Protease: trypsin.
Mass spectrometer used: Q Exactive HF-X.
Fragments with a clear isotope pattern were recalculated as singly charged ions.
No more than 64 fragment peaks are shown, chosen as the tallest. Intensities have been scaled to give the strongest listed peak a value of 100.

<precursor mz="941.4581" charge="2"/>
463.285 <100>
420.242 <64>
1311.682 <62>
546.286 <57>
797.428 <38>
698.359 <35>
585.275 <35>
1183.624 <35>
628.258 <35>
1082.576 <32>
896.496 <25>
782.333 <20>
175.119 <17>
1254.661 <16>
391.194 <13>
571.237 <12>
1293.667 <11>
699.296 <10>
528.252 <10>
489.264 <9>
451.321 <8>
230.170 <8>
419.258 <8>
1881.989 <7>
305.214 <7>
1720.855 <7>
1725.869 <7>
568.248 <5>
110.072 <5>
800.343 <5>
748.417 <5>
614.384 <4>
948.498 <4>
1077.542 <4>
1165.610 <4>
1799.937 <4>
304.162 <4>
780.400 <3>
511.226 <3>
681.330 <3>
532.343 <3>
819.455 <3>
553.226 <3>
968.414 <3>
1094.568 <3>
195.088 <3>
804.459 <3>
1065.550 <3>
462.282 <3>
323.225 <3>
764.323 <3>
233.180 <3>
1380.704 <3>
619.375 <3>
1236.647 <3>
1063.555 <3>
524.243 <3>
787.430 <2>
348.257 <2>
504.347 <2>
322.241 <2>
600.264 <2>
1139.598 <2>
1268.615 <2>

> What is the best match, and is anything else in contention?
[TMTpro]-DC[Trioxidation]GATWVVLGHSER
Conf.: 90%

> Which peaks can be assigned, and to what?
175.119 y1, 304.162 y2, 391.194 y3, 528.252 y4, 585.275 y5, 698.359 y6, 797.428 y7, 896.496 y8, 1082.576 y9, 1183.624 y10, 1254.661 y11, 1311.682 y12, 420.242 b1, 571.237 b2, 628.258 b3, 699.296 b4, 800.343 b5, 511.226 y4-NH3, 568.248 y5-NH3, 681.330 y6-NH3, 780.400 y7-NH3, 1065.550 y9-NH3, 1165.610 y10-H2O, 1236.647 y11-H2O, 1293.667 y12-H2O, 553.226 b2-H2O, 782.333 b5-H2O, 968.414 b6-H2O, 600.264 a3, 195.088 internal GH, 110.072 imm. H, 305.214 intact tag

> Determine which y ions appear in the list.
y1, y2, y3, y4, y5, y6, y7, y8, y9, y10, y11 and y12.